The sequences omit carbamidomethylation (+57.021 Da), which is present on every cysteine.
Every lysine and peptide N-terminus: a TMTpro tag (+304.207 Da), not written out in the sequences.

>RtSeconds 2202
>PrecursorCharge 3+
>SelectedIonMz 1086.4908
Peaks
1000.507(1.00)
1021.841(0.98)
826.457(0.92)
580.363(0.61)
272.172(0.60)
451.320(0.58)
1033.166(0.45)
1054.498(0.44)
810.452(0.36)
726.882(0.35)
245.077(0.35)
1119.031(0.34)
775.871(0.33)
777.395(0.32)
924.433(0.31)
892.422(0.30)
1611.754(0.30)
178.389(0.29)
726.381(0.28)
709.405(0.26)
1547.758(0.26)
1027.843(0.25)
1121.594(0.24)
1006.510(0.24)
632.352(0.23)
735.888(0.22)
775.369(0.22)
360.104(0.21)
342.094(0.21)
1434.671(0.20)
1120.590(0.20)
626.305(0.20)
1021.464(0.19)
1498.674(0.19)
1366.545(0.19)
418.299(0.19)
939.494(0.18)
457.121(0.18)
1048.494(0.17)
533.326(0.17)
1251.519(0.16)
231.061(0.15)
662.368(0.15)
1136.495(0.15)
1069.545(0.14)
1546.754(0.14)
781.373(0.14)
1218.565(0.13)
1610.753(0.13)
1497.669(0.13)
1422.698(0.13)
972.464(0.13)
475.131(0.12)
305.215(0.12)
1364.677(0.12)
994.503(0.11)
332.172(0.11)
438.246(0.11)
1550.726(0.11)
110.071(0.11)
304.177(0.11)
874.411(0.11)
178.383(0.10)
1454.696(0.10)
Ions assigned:
272.172 y2
924.433 y8
781.373 b4
1497.669 b11
1610.753 b12
438.246 y4-H3PO4
632.352 y6-H3PO4
826.457 y8-H3PO4
1218.565 y11-H3PO4
775.369 y14-H3PO4++
1546.754 b12-CH4SO
110.071 imm H
305.215 intact tag
775.871 y14-H3PO4++ isotope
1498.674 b11 isotope
1547.758 b12-CH4SO isotope
Interpretation: M[Oxidation]EAEGSLNSEELPPHPQS[Phospho]PPPPPS[Phospho]PR
Conf.: 90%
Elemental formula: C128[13C]7H212N34[15N]2O51P2S
Theoretical neutral mass: 3256.4474 Da
Mass error: +1.0 ppm
Cleavages seen: 5 of 25
Taxon: Mus musculus
Residues whose order the peaks leave open: M1-E4, G5-E11, P13-S18, P19-S24, P25-R26

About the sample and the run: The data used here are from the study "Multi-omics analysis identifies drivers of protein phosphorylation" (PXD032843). The biological material was derived from Mus musculus. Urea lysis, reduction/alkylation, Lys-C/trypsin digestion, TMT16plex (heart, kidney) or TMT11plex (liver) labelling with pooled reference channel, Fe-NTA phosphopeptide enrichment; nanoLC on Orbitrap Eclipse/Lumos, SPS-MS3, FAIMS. Cleavage enzyme: trypsin. Fragmentation: HCD.